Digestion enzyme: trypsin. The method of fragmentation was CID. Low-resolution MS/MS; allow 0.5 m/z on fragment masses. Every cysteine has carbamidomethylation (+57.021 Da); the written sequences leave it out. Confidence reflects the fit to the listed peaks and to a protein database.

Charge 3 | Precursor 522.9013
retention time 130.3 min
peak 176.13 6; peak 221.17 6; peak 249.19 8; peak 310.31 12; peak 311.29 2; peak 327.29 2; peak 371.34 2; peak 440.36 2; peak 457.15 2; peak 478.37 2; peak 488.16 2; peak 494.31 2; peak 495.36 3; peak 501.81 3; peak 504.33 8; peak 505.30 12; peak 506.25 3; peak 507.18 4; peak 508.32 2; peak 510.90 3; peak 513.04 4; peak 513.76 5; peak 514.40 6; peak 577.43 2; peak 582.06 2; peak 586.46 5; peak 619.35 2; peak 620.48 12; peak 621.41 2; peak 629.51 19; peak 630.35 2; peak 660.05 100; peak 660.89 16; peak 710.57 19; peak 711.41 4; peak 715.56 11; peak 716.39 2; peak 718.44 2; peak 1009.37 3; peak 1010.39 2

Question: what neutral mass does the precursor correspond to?
Taking the proton mass 1.00728 off the m/z and then multiplying by 3 gives 1565.682 Da.

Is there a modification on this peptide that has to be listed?
No modifications to list.

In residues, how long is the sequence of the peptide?
A total of 12 residues.

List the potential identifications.
1) FTFEEFFGHDYK (high)

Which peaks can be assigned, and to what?
221.17,a2
249.19,b2
310.31,y2 or y5²⁺
457.15,y7²⁺
507.18,b4-H2O
577.43,y9-H2O²⁺
586.46,y9²⁺
619.35,y5
620.48,b10-H2O²⁺
629.51,b10²⁺
660.05,y10²⁺
710.57,y11²⁺

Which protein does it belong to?
Dipeptidyl peptidase 4 (A0A8W8KRD3), residues 62 to 73 (other genes whose proteins hold it: 2).